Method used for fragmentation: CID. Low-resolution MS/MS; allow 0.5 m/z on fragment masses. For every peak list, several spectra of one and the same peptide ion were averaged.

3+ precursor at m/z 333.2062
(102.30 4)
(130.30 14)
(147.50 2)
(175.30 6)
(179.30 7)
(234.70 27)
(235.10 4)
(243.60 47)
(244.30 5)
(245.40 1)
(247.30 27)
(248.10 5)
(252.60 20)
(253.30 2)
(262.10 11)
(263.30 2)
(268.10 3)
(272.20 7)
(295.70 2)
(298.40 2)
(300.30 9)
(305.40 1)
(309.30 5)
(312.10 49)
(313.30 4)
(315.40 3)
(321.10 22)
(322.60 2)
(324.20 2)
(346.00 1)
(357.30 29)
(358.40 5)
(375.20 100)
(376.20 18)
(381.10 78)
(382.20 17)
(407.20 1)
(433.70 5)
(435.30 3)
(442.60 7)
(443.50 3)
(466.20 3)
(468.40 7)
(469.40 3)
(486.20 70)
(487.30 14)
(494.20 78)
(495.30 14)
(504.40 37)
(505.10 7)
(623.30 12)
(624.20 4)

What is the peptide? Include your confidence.
- LPGILELSR, probability 0.99

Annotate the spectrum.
{"252.60": "y4++", "262.10": "y2", "268.10": "b3", "300.30": "y5-H2O++", "309.30": "y5++", "312.10": "b6++", "375.20": "y3", "376.20": "y3 isotope", "381.10": "b4", "382.20": "b4 isotope", "494.20": "b5", "495.30": "b5 isotope", "504.40": "y4", "623.30": "b6", "624.20": "b6 isotope"}

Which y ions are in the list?
y2, y3, y4 and y5.

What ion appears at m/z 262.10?
The signal at m/z 262.10 corresponds to y2, namely the last 2 residues (SR), charge 1+.

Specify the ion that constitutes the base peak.
The peak at m/z 375.20 is y3: the last 3 residues (LSR), charge 1+.